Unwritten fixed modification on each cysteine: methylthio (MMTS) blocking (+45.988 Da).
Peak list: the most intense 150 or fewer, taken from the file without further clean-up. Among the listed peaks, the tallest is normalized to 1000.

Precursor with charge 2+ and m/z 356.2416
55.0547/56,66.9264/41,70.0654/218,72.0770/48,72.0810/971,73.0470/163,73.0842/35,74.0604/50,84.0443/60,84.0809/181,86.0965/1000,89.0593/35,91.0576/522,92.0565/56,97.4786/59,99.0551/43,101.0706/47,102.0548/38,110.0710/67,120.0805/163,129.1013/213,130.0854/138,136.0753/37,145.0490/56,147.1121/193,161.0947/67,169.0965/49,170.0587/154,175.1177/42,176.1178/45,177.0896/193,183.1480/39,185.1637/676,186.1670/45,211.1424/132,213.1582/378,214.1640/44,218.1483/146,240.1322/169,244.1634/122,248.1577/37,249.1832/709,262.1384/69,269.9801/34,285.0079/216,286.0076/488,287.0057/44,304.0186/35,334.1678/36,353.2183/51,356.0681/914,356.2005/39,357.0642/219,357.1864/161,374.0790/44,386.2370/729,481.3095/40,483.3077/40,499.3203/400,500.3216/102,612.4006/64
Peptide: VLLPAAK
Chance of being right: 75%
Other contenders: VILPAAK (25%)
Leucine and isoleucine cannot be told apart here.
Measured neutral mass: 710.469 Da
Peak assignments (best match): 147.1121 is y1 +K, 218.1483 is y2 +A, 386.2370 is y4 +PA, 499.3203 is y5 +L, 612.4006 is y6 +L, 213.1582 is b2 +VL, 129.1013 is y1-18, 130.0854 is y1-17, 185.1637 is a2, 169.0965 is int(PA), 183.1480 is int(LP-28), 211.1424 is int(LP), 240.1322 is int(PAA), 353.2183 is int(LPAA), 70.0654 is immonium P, 72.0810 is immonium V, 84.0809 is immonium K-17, 86.0965 is immonium L/I, 73.0842 is immonium V isotope, 186.1670 is a2 isotope, 214.1640 is b2 isotope, 500.3216 is y5 isotope

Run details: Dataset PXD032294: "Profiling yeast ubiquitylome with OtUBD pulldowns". The sample originates from Saccharomyces cerevisiae. Sample details: material: whole cell lysate, affinity pulldown eluate; medium: YPD; time: mid-exponential phase. Protease: trypsin. The instrument used was Q Exactive.